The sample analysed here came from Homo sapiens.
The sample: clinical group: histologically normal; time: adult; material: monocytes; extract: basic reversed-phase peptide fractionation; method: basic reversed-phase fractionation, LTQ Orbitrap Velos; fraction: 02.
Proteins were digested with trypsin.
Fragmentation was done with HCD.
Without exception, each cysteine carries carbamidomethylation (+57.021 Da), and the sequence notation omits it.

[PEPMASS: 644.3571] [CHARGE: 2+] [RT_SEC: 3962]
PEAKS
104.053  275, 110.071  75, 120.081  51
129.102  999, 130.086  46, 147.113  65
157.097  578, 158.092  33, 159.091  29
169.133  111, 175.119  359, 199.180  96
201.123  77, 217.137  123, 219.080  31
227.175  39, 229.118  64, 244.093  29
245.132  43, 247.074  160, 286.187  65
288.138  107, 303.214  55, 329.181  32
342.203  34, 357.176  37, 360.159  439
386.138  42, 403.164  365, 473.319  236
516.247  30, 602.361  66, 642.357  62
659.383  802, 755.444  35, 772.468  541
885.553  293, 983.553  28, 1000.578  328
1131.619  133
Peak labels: 175.119 is y1 +R; 303.214 is y2 +K; 473.319 is y4 +GL; 602.361 is y5 +E; 659.383 is y6 +G; 772.468 is y7 +L; 885.553 is y8 +L; 1000.578 is y9 +D; 1131.619 is y10 +M; 157.097 is b1 +[Carbamyl]-L; 288.138 is b2 +M; 403.164 is b3 +D; 516.247 is b4 +L; 158.092 is y1-NH3; 286.187 is y2-NH3; 642.357 is y6-NH3; 755.444 is y7-NH3; 983.553 is y9-NH3; 129.102 is a1; 199.180 is LL-CO internal; 201.123 is DL-CO internal; 219.080 is MD-CO internal; 227.175 is LL internal; 229.118 is DL internal; 244.093 is GEG internal; 247.074 is MD internal; 342.203 is DLL internal; 357.176 is LGEG internal; 360.159 is MDL internal; 104.053 is immonium M
Proposed peptide: [Carbamyl]-LMDLLGEGLKR
Probability: 99%
Calculated mass: 1286.7017 Da
Share of listed intensity explained: 91%
Cleavages seen: 9 of 10
Protein: Arginine--tRNA ligase, cytoplasmic (RARS1, P54136)
Protein positions: 462-472
Species: Homo sapiens
Stretches of unproven order: G8-L9